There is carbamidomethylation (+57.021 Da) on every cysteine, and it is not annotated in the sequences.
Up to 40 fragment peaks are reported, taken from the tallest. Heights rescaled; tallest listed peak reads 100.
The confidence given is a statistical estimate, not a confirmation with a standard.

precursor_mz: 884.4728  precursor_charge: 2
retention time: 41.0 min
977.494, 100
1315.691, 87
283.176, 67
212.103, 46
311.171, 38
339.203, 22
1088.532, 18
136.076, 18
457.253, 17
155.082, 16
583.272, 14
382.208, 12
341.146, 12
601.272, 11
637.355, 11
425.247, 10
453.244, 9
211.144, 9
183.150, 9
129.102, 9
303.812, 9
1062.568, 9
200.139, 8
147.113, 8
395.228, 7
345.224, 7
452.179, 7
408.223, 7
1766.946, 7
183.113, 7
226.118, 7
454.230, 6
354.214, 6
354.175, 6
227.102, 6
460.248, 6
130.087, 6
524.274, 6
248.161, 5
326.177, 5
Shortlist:
#1 AAPGGVPLQPQDLEFTK: good, 90%
Mods: none
Elemental formula: C80H126N20O25
Calculated monoisotopic mass: 1766.9203 Da
Precursor mass error: +6.1 ppm
Neutral mass: 1766.931 Da
Cleavage: one end was not made by the enzyme
Order taken from the database: A1-G5, P7-Q9, P10-D12
Annotated peaks: 147.113 = y1 +K, 248.161 = y2 +T, 395.228 = y3 +F, 524.274 = y4 +E, 637.355 = y5 +L, 977.494 = y8 +PQD, 1315.691 = y11 +PLQ, 354.175 = b5, 453.244 = b6 +V, 129.102 = y1-H2O, 130.087 = y1-NH3, 1088.532 = y9-NH3, 212.103 = int(PGG), 226.118 = int(APG), 311.171 = int(PGGV), 339.203 = int(PLQ), 341.146 = int(PQD), 408.223 = int(PGGVP), 454.230 = int(PQDL), 583.272 = int(PQDLE)

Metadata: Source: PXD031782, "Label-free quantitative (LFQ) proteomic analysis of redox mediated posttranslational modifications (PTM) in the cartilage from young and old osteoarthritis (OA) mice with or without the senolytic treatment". The sample comes from Mus musculus. Experimental condition: strain: C57BL/6; material: knee joint cartilage; health: osteoarthritis (anterior cruciate ligament transection). The protease here was trypsin. The mass spectrometer was Q Exactive HF.